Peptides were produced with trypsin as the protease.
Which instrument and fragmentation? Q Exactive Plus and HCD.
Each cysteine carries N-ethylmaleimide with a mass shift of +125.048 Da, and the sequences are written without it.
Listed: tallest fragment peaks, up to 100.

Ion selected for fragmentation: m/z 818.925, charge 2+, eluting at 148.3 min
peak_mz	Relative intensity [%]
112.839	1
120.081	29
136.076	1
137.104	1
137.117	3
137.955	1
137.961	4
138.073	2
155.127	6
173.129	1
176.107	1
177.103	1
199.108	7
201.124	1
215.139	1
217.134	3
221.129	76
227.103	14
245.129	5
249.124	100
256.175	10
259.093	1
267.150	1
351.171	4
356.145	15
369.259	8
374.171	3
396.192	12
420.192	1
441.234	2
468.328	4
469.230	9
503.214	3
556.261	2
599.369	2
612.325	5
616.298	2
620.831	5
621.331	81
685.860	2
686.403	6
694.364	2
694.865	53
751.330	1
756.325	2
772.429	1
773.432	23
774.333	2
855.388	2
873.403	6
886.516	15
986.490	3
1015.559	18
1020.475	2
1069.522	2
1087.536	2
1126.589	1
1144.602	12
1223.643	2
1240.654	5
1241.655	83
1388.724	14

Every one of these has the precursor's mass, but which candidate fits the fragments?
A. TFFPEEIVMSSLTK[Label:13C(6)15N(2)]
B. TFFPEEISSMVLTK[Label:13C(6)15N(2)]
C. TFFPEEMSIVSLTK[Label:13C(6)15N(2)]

TFFPEEISSMVLTK[Label:13C(6)15N(2)], labeled B.

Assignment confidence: very strong, 99%
Explained peaks: 155.13: y1 | 256.18: y2 | 369.26: y3 | 468.33: y4 | 599.37: y5 | 686.40: y6 | 773.43: y7 | 886.52: y8 | 1015.56: y9 | 1144.60: y10 | 1241.66: y11 | 621.33: y11 2+ | 1388.72: y12 | 694.87: y12 2+ | 249.12: b2 | 396.19: b3 | 751.33: b6 | 137.12: y1-H2O | 1126.59: y10-H2O | 1223.64: y11-H2O | 612.33: y11-H2O 2+ | 685.86: y12-H2O 2+ | 1020.48: b9-H2O | 221.13: a2 | 173.13: internal-IS-CO | 199.11: internal-PE-CO | 201.12: internal-IS | 215.14: internal-LT | 217.13: internal-FP-CO | 227.10: internal-PE | 245.13: internal-FP | 259.09: internal-EE | 356.15: internal-PEE | 374.17: internal-FPE | 469.23: internal-PEEI | 503.21: internal-FPEE | 556.26: internal-PEEIS | 120.08: F immonium